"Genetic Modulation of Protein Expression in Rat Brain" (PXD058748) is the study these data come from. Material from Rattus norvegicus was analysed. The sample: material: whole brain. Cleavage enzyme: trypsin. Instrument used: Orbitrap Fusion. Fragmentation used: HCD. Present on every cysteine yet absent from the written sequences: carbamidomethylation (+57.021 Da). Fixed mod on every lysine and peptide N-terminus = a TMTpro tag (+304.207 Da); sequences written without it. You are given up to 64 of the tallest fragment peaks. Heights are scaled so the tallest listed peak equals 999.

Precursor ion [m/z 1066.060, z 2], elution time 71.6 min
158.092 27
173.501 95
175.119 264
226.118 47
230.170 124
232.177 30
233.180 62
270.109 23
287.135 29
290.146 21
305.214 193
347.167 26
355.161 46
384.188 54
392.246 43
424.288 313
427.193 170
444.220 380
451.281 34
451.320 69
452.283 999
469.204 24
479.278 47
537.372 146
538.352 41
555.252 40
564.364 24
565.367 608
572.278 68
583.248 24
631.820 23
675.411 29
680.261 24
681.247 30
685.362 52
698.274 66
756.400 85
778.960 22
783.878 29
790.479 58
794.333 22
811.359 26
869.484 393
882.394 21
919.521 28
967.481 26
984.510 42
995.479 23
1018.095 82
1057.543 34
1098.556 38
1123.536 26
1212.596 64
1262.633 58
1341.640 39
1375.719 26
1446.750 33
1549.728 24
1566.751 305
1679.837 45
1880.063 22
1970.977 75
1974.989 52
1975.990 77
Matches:
1) FLPQENNDLALQPGDR (firm)
Mods: only the fixed ones; Elemental formula: C87[13C]7H148N24[15N]2O30; Calculated mass: 2130.1030 Da; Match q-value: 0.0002
Fragment ions:
- 452.283: b1
- 565.367: b2
- 869.484: y8
- 444.220: y4
- 424.288: a1
- 1566.751: y14
- 175.119: y1
- 305.214: whole tag
- 427.193: y4-NH3
- 537.372: a2
- 756.400: y7
- 572.278: y5
- 698.274: PQENND internal
- 1212.596: y11
- 1262.633: b8
- 790.479: b4
- 685.362: y6
- 226.118: PQ internal
- 355.161: PQE internal
- 1679.837: y15
- 984.510: y9
- 555.252: y5-NH3
- 1341.640: y12
- 1098.556: y10
- 1057.543: precursor-NH3++
- 1446.750: b10
- 783.878: y14++
- 919.521: b5
- 158.092: y1-NH3
- 347.167: y3
- 1375.719: b9
- 967.481: y9-NH3
- 469.204: PQEN internal
- 1549.728: y14-NH3
- 583.248: PQENN internal
- 270.109: PGD internal
- 290.146: y2